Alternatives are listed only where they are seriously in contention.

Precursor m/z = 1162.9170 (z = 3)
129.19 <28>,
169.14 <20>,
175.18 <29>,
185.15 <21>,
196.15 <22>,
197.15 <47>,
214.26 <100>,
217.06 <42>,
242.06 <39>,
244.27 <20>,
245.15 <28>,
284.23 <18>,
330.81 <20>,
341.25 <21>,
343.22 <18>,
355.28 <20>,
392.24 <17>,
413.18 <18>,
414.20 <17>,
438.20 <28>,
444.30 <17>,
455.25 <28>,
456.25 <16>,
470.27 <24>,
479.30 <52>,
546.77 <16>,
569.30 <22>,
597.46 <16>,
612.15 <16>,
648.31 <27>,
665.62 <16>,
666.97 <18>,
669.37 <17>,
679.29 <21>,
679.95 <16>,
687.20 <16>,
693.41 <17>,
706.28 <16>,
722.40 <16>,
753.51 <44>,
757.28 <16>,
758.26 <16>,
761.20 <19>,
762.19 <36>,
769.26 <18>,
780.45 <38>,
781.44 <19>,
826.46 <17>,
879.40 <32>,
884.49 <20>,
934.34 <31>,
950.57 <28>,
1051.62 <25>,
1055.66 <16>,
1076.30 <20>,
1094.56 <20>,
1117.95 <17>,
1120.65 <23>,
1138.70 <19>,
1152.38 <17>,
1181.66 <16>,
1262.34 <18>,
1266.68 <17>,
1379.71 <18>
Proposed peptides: {"Q[Deamidated]IPFPSGTPLHANSMVSENVIQSTAVTTVSSGTK": 0.30, "QIPFPSGTPLHAN[Deamidated]SMVSENVIQSTAVTTVSSGTK": 0.20, "QIPFPSGTPLHANSMVSEN[Deamidated]VIQSTAVTTVSSGTK": 0.20, "something unlisted": 0.30}
Positional isomers that this scan does not fully resolve.
Neutral mass: 3485.729 Da
Ion assignments (top candidate):
| m/z | ion |
|---|---|
| 392.24 | y4 |
| 479.30 | y5 |
| 679.29 | y7 |
| 780.45 | y8 |
| 879.40 | y9 |
| 950.57 | y10 |
| 1051.62 | y11 |
| 1138.70 | y12 |
| 1266.68 | y13 |
| 1379.71 | y14 |
| 129.19 | y1-H2O |
| 470.27 | b4-NH3 |
| 1120.65 | y22++ or y12-H2O |
| 781.44 | y8 M+1 |

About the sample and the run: The sample is from Homo sapiens. Experimental condition: run type: fraction series; strain: HCCLM3; material: cultured cells; health: hepatocellular carcinoma; medium: DMEM with 10% fetal bovine serum; extract: whole-cell lysate tryptic peptides, high-pH reversed-phase fractionated; fraction: 1. The digesting enzyme was trypsin. The instrument was Q Exactive HF, and the fragmentation method was HCD. Fragment masses are of low resolution, good to about 0.5 m/z.